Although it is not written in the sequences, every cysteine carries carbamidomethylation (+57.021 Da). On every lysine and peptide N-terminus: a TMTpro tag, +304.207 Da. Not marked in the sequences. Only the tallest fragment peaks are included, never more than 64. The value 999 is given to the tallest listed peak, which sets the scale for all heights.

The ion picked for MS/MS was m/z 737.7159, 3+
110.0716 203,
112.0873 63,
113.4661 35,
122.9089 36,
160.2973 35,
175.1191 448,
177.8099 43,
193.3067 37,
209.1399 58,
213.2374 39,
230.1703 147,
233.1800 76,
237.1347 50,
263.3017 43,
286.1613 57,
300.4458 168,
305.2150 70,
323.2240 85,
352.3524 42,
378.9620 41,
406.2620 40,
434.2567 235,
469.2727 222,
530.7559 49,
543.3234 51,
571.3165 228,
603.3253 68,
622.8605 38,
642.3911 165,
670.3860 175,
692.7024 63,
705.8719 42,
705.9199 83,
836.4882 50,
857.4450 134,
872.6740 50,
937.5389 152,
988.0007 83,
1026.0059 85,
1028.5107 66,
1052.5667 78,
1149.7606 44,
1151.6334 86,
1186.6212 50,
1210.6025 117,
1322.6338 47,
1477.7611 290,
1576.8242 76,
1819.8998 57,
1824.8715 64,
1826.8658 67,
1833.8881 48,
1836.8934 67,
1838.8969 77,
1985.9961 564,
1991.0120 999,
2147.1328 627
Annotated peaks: {"y(1) +R": 175.1191, "y(4) +NKD": 836.4882, "y(5) +T": 937.5389, "y(5)++": 469.2727, "y(6) +D": 1052.5667, "y(7) +V": 1151.6334, "b(1) +E": 434.2567, "b(2) +H": 571.3165, "b(2)++": 286.1613, "b(3) +V": 670.3860, "b(6)++ +M(ox)NE": 530.7559, "y(10)-CH4SO": 1477.7611, "y(11)-CH4SO": 1576.8242, "b(8)-CH4SO": 1210.6025, "a(1)": 406.2620, "a(2)": 543.3234, "a(3)": 642.3911, "imm(H)": 110.0716, "imm(R-NH3)": 112.0873, "tag ion": 305.2150}
Best candidate: EHVM(ox)NEVDTNKDR (confidence 99%)
Mods: oxidation on M4
Elemental formula: C79[13C]14H153N23[15N]4O32S
Error: +0.5 ppm
Backbone bonds with an ion: 8 of 12
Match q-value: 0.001
Taxon: Homo sapiens
Precursor neutral mass: 2210.126 Da

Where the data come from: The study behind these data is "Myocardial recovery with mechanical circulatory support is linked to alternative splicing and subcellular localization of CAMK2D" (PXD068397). Sampled organism(s): Homo sapiens. Peptides were produced with trypsin as the protease. Instrument for these spectra: Q Exactive HF-X. These are deconvoluted peaks, so an ion of higher charge, the precursor included, can appear at its 1+ m/z.